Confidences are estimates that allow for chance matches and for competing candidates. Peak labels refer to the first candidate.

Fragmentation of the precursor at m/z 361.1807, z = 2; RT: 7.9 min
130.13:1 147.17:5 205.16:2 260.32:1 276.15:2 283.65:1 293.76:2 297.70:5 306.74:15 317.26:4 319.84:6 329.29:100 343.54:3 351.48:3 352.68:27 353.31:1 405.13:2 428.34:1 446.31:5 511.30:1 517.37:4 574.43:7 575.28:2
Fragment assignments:
147.17: y1
205.16: b2
276.15: b3
317.26: y3
428.34: y4-H2O
446.31: y4
517.37: y5
574.43: y6
575.28: b6
Call: M[Oxidation]GAEGIK (confidence 0.99)
Modified residues: oxidation on M1 | Mass error: -1.1 ppm | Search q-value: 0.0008 | Organism: Bacteroides thetaiotaomicron | Measured neutral mass: 720.347 Da | Order not shown by the fragments: G5-I6

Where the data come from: Sample origin: Bacteroides thetaiotaomicron. Conditions of this sample: strain: 3731. Peptides were generated by digestion with trypsin. The peptide ions were fragmented by CID; the mass spectrometer was LTQ Orbitrap Classic. Fragment m/z values are accurate only to about 0.5.